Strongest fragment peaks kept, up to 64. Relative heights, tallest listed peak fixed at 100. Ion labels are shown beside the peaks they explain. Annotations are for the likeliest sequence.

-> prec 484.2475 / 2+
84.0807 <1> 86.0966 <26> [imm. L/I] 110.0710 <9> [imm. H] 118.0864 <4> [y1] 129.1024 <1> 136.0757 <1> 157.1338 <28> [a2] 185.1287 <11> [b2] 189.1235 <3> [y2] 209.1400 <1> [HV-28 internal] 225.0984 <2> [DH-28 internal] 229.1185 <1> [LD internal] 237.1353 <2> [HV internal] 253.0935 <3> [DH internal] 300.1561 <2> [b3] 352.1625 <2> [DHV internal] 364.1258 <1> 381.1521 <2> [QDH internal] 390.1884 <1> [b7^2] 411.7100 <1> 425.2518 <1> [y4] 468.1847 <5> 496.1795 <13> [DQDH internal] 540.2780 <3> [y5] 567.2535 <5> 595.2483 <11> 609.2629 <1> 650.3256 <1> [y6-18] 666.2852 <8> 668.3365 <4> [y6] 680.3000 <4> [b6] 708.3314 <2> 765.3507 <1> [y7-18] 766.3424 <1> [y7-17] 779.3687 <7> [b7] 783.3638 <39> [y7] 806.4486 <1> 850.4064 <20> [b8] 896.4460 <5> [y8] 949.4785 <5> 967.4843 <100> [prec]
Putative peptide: ALDQDHVAV
P(correct): 99%
PTMs: none
Elemental formula: C41H66N12O15
Theoretical neutral mass: 966.4771 Da
Mass error: +3.5 ppm
Share of listed intensity explained: 87%
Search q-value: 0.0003
Order not fixed by the main ion series: none

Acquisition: The specimen is from Homo sapiens. Sample conditions: run type: fraction series; strain: SK-N-MC expressing HLA-A*02:01; material: cells; health: Ewing sarcoma; treatment: untreated; extract: HLA class I peptides (bb7.2 immunoprecipitation); fraction: 3. The analysis was done without digesting the sample with a protease. These spectra were measured on Orbitrap Fusion.